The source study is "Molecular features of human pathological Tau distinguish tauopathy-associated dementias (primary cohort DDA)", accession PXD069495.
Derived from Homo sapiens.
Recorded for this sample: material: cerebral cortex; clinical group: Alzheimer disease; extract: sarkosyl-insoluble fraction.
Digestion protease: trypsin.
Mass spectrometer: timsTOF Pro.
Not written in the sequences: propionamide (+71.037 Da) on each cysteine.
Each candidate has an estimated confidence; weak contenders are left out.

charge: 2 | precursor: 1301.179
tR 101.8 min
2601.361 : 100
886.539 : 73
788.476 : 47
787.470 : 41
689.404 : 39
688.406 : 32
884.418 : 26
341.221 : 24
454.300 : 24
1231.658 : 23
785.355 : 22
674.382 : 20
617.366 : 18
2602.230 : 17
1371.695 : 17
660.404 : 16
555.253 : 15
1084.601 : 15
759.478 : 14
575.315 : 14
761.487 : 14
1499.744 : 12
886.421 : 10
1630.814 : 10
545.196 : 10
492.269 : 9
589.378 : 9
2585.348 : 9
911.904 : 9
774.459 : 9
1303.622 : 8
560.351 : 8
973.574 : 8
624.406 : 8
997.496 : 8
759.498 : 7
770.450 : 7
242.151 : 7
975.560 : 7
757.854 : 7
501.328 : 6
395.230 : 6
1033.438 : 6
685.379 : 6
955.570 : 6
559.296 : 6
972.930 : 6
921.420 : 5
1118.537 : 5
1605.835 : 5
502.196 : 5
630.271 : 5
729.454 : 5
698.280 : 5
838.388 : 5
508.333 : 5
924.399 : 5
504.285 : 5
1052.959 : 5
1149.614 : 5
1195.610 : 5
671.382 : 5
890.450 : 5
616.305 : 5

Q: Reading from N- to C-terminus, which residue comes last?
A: Lysine, written K.

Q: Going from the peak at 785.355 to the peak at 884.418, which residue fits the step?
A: Difference 99.063, in line with valine (V) (residue mass 99.068).

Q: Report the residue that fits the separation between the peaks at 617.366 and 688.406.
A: It works out to 71.040, which fits alanine (A) (residue mass 71.037).

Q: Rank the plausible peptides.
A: LVQLYAVVSEEPIYIVTEYMNK, 0.99

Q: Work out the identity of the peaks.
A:
b3 341.221
b4 454.300
int(VQLY) 504.285
y4 555.253
b5 617.366
a6 660.404
b6-NH3 671.382
b6 688.406
a7 759.478
b7-NH3 770.450
y6 785.355
b7 787.470
y7 884.418
b8 886.539
b9-H2O 955.570
b9 973.574
y8 997.496
b10-H2O 1084.601
b11 1231.658
y12 1499.744
p 2601.361

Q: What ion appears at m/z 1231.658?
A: At m/z 1231.658: b11, corresponding to the first 11 residues (LVQLYAVVSEE), charge 1+.

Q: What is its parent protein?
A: Tyrosine-protein kinase Fyn (FYN, P06241), residues 326 to 347.